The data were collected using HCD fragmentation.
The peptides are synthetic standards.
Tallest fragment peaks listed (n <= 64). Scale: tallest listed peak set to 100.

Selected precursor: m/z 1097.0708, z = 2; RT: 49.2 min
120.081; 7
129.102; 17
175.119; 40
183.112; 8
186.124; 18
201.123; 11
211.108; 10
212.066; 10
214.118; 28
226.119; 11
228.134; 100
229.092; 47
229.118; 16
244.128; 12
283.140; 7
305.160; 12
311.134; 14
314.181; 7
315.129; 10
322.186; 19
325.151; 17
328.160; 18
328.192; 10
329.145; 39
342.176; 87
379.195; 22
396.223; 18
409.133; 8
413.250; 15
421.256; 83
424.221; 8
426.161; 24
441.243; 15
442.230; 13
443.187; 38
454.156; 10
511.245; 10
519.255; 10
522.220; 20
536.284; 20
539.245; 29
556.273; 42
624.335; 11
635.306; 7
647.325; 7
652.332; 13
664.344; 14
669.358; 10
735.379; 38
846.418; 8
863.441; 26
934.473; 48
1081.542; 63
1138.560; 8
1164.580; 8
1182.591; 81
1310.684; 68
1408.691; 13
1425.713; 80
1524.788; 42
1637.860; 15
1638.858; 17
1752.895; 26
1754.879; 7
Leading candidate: INNVDLVDKTFAQAQDVFR (confidence 99%)
PTMs: none
Error: +2.0 ppm
Matched intensity: 86%
Backbone bonds with an ion: 17 of 18
Fragment matches:
120.081; 7 <Imm-F>
129.102; 17 <?>
175.119; 40 <y1>
183.112; 8 <?>
186.124; 18 <NV-CO internal>
201.123; 11 <DL-CO internal>
211.108; 10 <b2-NH3>
212.066; 10 <?>
214.118; 28 <NV internal>
226.119; 11 <?>
228.134; 100 <b2>
229.092; 47 <NN internal>
229.118; 16 <DL internal>
244.128; 12 <DK internal>
283.140; 7 <?>
305.160; 12 <y2-NH3>
311.134; 14 <?>
314.181; 7 <a3>
315.129; 10 <AQD internal>
322.186; 19 <y2>
325.151; 17 <b3-NH3>
328.160; 18 <NNV internal>
328.192; 10 <?>
329.145; 39 <NVD internal>
342.176; 87 <b3>
379.195; 22 <?>
396.223; 18 <?>
409.133; 8 <?>
413.250; 15 <a4>
421.256; 83 <y3>
424.221; 8 <b4-NH3>
426.161; 24 <?>
441.243; 15 <b4>
442.230; 13 <NVDL internal>
443.187; 38 <NNVD internal>
454.156; 10 <?>
511.245; 10 <?>
519.255; 10 <y4-NH3>
522.220; 20 <?>
536.284; 20 <y4>
539.245; 29 <b5-NH3>
556.273; 42 <b5>
624.335; 11 <?>
635.306; 7 <?>
647.325; 7 <?>
652.332; 13 <b6-NH3>
664.344; 14 <y5>
669.358; 10 <b6>
735.379; 38 <y6>
846.418; 8 <y7-NH3>
863.441; 26 <y7>
934.473; 48 <y8>
1081.542; 63 <y9>
1138.560; 8 <?>
1164.580; 8 <y10-H2O>
1182.591; 81 <y10>
1310.684; 68 <y11>
1408.691; 13 <y12-NH3>
1425.713; 80 <y12>
1524.788; 42 <y13>
1637.860; 15 <y14>
1638.858; 17 <y14 13C>
1752.895; 26 <y15>
1754.879; 7 <b16-H2O>